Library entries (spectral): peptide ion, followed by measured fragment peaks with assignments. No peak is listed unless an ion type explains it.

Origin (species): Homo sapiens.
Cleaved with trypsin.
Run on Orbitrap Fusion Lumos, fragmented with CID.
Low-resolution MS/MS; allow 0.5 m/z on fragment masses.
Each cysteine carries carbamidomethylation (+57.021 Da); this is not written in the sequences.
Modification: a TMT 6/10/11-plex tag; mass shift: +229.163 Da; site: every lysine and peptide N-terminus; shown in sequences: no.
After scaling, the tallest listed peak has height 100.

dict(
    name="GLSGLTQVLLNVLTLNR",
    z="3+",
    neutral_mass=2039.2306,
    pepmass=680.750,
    mz_values=[272.13,289.10,402.21,403.29,493.55,503.27,504.28,550.02,606.71,616.37,617.32,657.34,663.28,713.20,715.43,769.40,820.49,829.50,830.49,886.43,887.51,942.57,985.53,986.51],
    intensity_values=[2.6,12.6,12.8,2.9,22.5,46.3,15.1,22.6,16.9,14.4,5.4,2.7,8.8,100.0,2.3,17.0,29.8,8.0,3.9,2.7,1.5,2.9,3.1,2.3],
    ion=["y2-NH3","y2","y3","y3 M+1","b8(2+)","y4","y4 M+1","b9(2+)","b10(2+)","y5","y5 M+1","b5","b11(2+)","b12(2+)","y6","b13(2+)","b14(2+)","y7","y7 M+1","b7","b7 M+1","y8","b8","b8 M+1"]
)
Assignment confidence: almost certain, 99%

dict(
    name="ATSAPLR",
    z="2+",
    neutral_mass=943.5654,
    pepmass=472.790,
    mz_values=[158.07,175.10,288.17,402.38,463.96,489.33,490.35,543.30,544.26,560.33,644.31,657.37,658.33,770.43,771.35],
    intensity_values=[9.3,37.9,9.7,8.4,100.0,49.7,12.5,26.7,6.2,7.0,6.2,61.2,19.0,51.4,18.6],
    ion=["y1-NH3","y1","y2","b2","precursor-H2O(2+)","b3","b3 M+1","y5","y5 M+1","b4","y6","b5","b5 M+1","b6","b6 M+1"]
)
Assignment confidence: highly likely, 95%

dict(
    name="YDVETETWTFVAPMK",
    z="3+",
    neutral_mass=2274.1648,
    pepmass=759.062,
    mz_values=[376.22,377.12,604.35,605.33,675.36,676.38,742.60,774.46,775.42,800.80,836.67,837.36,838.26,966.40,967.39,1253.60],
    intensity_values=[4.1,1.4,77.1,31.1,18.8,7.8,44.0,5.8,2.7,19.8,100.0,19.4,3.8,2.8,2.1,2.7],
    ion=["y1","y1 M+1","y3","y3 M+1","y4","y4 M+1","b10-H2O(2+)","y5","y5 M+1","b11(2+)","b12(2+)","b5","b5 M+1","b6","b6 M+1","b8"]
)
Assignment confidence: almost certain, 99%

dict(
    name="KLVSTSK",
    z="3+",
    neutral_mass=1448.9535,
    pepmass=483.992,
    mz_values=[294.28,350.68,376.28,377.21,400.30,443.92,463.25,464.11,478.01,494.45,564.33,565.22,651.40,652.38,750.54,863.54,864.55],
    intensity_values=[30.9,55.8,47.3,11.9,100.0,38.0,23.8,9.3,57.9,16.0,22.7,10.5,64.7,20.5,15.2,10.7,5.9],
    ion=["b1(2+)","b2(2+)","y1","y1 M+1","b3(2+)","b4(2+)","y2","y2 M+1","precursor-H2O(3+)","b5(2+)","y3","y3 M+1","y4","y4 M+1","y5","y6","y6 M+1"]
)
Assignment confidence: almost certain, 99%

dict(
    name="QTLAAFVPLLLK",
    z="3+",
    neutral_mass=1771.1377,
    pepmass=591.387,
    mz_values=[376.26,377.27,407.00,431.59,480.97,489.37,490.43,529.39,602.51,642.70,643.39,644.23,698.91,714.39,715.40,812.60,861.53,862.47,960.60],
    intensity_values=[48.5,12.5,50.6,13.3,29.7,25.5,9.5,20.2,8.6,100.0,10.2,2.5,18.6,6.7,3.1,16.3,9.1,5.3,18.4],
    ion=["y1","y1 M+1","y5(2+)","b6(2+)","b7(2+)","y2","y2 M+1","b8(2+)","y3","b10(2+)","b4","b4 M+1","b11(2+)","b5","b5 M+1","y5","b6","b6 M+1","b7"]
)
Assignment confidence: almost certain, 99%